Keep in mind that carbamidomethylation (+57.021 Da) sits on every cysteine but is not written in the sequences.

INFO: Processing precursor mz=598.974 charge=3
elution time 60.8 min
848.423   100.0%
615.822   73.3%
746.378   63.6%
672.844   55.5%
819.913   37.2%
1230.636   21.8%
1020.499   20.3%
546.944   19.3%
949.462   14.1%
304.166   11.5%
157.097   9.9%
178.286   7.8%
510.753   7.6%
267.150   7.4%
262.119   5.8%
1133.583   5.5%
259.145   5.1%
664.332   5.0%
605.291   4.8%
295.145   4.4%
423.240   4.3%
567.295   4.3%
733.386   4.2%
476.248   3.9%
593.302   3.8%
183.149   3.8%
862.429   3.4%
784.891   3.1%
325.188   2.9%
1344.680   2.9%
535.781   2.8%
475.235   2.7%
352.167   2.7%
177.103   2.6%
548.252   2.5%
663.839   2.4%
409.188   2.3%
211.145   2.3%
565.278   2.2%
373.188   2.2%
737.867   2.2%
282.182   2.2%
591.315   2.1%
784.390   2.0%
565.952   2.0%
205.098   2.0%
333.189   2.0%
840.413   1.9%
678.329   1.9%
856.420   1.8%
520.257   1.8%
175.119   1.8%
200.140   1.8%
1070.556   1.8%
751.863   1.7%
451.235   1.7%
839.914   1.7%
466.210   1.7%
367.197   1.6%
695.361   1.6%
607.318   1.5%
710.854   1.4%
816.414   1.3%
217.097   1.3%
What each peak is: 175.119 [y1]; 333.189 [y3]; 476.248 [y4]; 605.291 [y5]; 733.386 [y6]; 367.197 [y6^2]; 862.429 [y7]; 949.462 [y8]; 475.235 [y8^2]; 1020.499 [y9]; 510.753 [y9^2]; 1133.583 [y10]; 567.295 [y10^2]; 1230.636 [y11]; 615.822 [y11^2]; 1344.680 [y12]; 672.844 [y12^2]; 746.378 [y13^2]; 819.913 [y14^2]; 546.944 [y14^3]; 848.423 [y15^2]; 565.952 [y15^3]; 157.097 [b2]; 304.166 [b3]; 451.235 [b4]; 565.278 [b5]; 663.839 [y12-H2O^2]; 664.332 [y12-NH3^2]; 737.867 [y13-NH3^2]; 839.914 [y15-NH3^2]; 548.252 [b5-NH3]; 751.863 [b14-NH3^2]; 423.240 [a4]; 593.302 [precursor-NH3^3]; 177.103 [internal-GF-CO]; 183.149 [internal-PI-CO]; 205.098 [internal-GF]; 211.145 [internal-PI]; 262.119 [internal-FN]; 267.150 [internal-FF-CO]; 282.182 [internal-PIA]; 295.145 [internal-FF]; 325.188 [internal-NPI]; 352.167 [internal-GFF]; 409.188 [internal-FFN]; 466.210 [internal-GFFN]; 840.413 [y15-NH3^2 isotope]
Suggested sequence: VGFFNPIASEKEE(me)GTR
Probability: 85%
Other contenders: none close
Mods: methylation on E13; Molecular formula: C80H123N21O26; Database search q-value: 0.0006; Order not shown by the fragments: G14-T15

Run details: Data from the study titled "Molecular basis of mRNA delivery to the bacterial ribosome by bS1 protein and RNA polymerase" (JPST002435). The specimen is from Escherichia coli. Proteolysis: trypsin. Fragmentation by HCD; spectra measured on Orbitrap Fusion Lumos.